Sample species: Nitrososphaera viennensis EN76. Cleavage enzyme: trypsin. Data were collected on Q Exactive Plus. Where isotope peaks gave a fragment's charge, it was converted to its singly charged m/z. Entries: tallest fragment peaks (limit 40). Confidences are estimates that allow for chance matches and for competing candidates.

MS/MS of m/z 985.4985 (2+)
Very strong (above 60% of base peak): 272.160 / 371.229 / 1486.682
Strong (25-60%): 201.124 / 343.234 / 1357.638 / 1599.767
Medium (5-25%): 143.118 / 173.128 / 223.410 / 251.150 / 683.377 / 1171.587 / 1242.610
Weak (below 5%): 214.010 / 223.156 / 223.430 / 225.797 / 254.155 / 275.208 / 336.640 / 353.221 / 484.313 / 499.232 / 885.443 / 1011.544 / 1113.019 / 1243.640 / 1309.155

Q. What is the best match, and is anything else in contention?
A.
  SLAVIEDAC[Carbamidomethyl]QSLGSTYKK | 0.99

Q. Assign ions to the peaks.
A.
- 275.208: y2
- 683.377: y6
- 1011.544: y9
- 1171.587: y10
- 1242.610: y11
- 1357.638: y12
- 1486.682: y13
- 1599.767: y14
- 885.443: y16²⁺
- 201.124: b2
- 272.160: b3
- 371.229: b4
- 484.313: b5
- 353.221: b4-H2O
- 173.128: a2
- 343.234: a4

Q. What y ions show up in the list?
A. y2, y6, y9, y10, y11, y12, y13, y14 and y16.

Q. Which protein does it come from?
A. Putative PLP-dependent glutamine-scyllo-inositol transaminase (NVIE_023850, A0A060HT36), residues 150 to 167.